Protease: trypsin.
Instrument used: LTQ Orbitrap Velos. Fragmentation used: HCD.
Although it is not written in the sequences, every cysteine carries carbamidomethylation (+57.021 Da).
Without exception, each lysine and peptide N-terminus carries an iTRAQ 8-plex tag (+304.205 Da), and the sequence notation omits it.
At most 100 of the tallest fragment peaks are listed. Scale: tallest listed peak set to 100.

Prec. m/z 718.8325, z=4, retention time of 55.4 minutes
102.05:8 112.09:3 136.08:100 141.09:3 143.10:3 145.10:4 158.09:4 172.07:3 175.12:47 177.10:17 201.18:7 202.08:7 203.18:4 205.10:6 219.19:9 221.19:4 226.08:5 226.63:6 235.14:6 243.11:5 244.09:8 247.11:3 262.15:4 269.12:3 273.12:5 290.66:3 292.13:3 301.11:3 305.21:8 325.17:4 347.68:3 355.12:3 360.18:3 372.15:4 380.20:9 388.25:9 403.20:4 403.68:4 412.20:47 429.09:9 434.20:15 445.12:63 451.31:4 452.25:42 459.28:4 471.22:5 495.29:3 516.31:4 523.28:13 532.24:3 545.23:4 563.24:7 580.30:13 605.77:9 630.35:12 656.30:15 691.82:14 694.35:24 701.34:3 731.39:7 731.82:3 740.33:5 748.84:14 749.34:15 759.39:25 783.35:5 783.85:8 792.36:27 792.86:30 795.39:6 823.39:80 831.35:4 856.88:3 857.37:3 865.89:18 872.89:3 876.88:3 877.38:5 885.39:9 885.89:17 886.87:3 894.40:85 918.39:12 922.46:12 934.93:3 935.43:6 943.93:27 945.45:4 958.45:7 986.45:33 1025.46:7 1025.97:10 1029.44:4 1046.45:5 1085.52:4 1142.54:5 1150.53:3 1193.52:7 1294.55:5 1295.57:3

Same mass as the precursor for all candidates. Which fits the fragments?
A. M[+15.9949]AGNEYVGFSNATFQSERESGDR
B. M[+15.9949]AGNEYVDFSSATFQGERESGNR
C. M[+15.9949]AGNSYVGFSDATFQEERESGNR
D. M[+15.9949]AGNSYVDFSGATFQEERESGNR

A.

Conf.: almost certain, 99%
Peak assignments:
mz,ion
136.08,Y immonium
894.40,y16^2
823.39,b5
175.12,y1
452.25,b1
986.45,b6
792.86,y14^2 iso1
792.36,y14^2
943.93,y17^2
759.39,b5-64
694.35,b4
865.89,y15^2
885.89,y16-17^2
177.10,GF-28 internal
749.34,y13^2 iso1
434.20,y4
656.30,y11^2
748.84,y13^2
691.82,y12^2
523.28,b2
580.30,b3
918.39,y8-17
630.35,b4-64
922.46,b6-64
1025.97,y18^2 iso1
885.39,y16-18^2
605.77,y10^2
305.21,intact tag
102.05,E immonium
783.85,y14-17^2
244.09,NE internal
202.08,SN internal
1025.46,y18^2
563.24,y5
958.45,a6
1193.52,y10-17
935.43,y8
795.39,a5
205.10,GF internal
243.11,AGN internal
783.35,y14-18^2
1142.54,b8
740.33,y13-17^2
1046.45,y9-17
226.08,NE-18 internal
273.12,y2-17
1294.55,y11-17
158.09,y1-17
831.35,y7-17
1085.52,b7
459.28,b2-64
372.15,AGNE internal
516.31,b3-64
545.23,y5-18
857.37,y15-17^2
495.29,a2
360.18,y6^2
172.07,GN internal
301.11,GNE internal
934.93,y17-18^2
532.24,y9^2
701.34,y6-18
856.88,y15-18^2
292.13,GFS internal
112.09,R-17 immonium
1295.57,y11-17 iso1